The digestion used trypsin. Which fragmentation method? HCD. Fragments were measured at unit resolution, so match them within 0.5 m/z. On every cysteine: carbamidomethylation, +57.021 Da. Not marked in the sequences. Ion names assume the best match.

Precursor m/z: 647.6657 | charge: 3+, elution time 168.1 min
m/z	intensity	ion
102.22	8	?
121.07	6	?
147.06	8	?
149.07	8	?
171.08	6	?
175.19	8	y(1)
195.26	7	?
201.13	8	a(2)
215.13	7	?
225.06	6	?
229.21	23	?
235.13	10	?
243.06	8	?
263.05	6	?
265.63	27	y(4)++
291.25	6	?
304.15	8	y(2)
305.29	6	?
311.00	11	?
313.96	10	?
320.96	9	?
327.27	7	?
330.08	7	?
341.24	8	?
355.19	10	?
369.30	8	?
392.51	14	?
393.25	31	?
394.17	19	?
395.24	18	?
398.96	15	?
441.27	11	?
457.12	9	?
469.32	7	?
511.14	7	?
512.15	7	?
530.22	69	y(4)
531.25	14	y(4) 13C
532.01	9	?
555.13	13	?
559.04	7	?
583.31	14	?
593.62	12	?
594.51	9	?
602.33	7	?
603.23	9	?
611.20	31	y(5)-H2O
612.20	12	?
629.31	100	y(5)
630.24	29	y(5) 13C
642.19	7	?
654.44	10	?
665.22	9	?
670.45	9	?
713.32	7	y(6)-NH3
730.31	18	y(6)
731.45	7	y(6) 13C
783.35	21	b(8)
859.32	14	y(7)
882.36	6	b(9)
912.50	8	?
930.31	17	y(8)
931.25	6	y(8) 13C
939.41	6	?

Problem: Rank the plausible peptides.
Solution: LDVALEAAVEAETVPEER, 0.99

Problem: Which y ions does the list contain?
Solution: y1, y2, y4, y5, y6, y7 and y8.